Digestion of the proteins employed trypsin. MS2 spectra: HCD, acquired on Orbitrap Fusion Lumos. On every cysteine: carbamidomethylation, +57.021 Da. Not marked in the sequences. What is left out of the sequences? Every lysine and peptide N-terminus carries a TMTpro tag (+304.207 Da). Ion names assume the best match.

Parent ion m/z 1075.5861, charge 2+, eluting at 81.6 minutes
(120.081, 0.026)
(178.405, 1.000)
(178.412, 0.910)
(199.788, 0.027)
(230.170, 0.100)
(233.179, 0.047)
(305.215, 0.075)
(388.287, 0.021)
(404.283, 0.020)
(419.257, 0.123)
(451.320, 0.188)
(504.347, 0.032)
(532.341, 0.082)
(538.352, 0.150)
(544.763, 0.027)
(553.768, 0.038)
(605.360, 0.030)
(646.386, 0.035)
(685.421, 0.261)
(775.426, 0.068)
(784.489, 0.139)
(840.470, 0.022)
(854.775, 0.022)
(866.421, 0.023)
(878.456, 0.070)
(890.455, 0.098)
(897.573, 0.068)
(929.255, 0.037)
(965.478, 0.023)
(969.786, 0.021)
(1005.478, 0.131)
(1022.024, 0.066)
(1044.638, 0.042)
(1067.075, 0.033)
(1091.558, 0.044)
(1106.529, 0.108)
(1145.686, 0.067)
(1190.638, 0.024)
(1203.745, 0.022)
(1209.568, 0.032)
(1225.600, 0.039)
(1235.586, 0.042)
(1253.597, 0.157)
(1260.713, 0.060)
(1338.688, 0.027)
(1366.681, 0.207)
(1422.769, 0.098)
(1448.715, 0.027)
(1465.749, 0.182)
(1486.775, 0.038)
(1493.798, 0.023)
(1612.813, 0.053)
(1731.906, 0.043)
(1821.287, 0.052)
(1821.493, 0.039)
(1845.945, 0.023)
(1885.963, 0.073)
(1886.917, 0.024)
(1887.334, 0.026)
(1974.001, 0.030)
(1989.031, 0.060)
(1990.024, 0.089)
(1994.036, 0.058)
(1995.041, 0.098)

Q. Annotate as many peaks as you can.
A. {"120.081": "F immonium", "305.215": "whole tag", "419.257": "b1", "451.320": "y1", "504.347": "a2", "532.341": "b2", "538.352": "y2", "646.386": "b3", "685.421": "y3", "775.426": "b4", "784.489": "y4", "890.455": "b5", "897.573": "y5", "1005.478": "b6", "1044.638": "y6", "1067.075": "parent-17^2", "1106.529": "b7", "1145.686": "y7", "1225.600": "a8", "1235.586": "b8-18", "1253.597": "b8", "1260.713": "y8", "1338.688": "a9", "1366.681": "b9", "1448.715": "b10-17", "1465.749": "b10", "1486.775": "y10-18", "1612.813": "b11", "1731.906": "y12"}

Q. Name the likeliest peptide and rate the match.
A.
* NLNEDDTFLVFSK	99%

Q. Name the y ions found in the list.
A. y1, y2, y3, y4, y5, y6, y7, y8 and y12.

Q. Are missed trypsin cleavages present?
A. None present.